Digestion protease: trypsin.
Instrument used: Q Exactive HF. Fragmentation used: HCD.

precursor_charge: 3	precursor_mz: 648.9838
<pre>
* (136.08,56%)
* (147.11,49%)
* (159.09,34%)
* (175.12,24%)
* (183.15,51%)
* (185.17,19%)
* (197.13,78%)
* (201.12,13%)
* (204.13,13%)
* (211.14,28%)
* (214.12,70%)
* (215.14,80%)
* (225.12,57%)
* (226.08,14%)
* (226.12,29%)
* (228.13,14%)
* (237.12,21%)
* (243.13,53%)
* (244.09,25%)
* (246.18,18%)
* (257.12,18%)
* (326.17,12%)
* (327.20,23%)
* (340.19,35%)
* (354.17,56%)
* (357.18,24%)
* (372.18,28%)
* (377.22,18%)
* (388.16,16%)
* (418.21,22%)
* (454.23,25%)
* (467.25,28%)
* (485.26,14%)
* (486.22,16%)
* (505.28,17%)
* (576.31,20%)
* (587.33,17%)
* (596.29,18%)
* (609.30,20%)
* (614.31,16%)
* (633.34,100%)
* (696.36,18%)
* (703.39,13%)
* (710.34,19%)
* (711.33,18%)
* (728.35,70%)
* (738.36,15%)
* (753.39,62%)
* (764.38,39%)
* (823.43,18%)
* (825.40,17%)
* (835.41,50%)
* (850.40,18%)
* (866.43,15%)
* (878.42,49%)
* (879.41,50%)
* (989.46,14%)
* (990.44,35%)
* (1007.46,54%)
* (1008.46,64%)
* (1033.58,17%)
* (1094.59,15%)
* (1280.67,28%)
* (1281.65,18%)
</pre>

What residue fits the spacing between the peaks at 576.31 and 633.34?
Here the gap is 57.03, a match for glycine (G) with its residue mass of 57.02.

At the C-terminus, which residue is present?
The residue is lysine (K).

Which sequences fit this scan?
EIELENPLENMGAQMVK
Probability: 99%

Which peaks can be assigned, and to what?
147.11 = y1, 246.18 = y2, 377.22 = y3, 505.28 = y4, 576.31 = y5, 633.34 = y6, 764.38 = y7, 878.42 = y8, 1007.46 = y9, 609.30 = y11^2, 243.13 = b2, 372.18 = b3, 485.26 = b4, 614.31 = b5, 728.35 = b6, 825.40 = b7, 989.46 = y9-H2O, 990.44 = y9-NH3, 225.12 = b2-H2O, 354.17 = b3-H2O, 467.25 = b4-H2O, 596.29 = b5-H2O, 710.34 = b6-H2O, 711.33 = b6-NH3, 215.14 = a2, 183.15 = internal PL-CO, 211.14 = internal PL, 226.08 = internal EN-H2O, 244.09 = internal EN, 257.12 = internal GAQ, 340.19 = internal PLE, 357.18 = internal LEN, 388.16 = internal MGAQ, 454.23 = internal LENP, 486.22 = internal ELEN, 1008.46 = y9+i

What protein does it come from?
Chaperonin GroEL (groEL, A0ABY0TZC6, Maribacter dokdonensis), residues 58 to 74.

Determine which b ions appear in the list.
b2, b3, b4, b5, b6 and b7.

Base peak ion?
The peak at m/z 633.34 is y6: the last 6 residues (GAQMVK), charge 1+.

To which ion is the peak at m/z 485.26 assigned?
What appears at m/z 485.26 is b4, namely the first 4 residues (EIEL), charge 1+.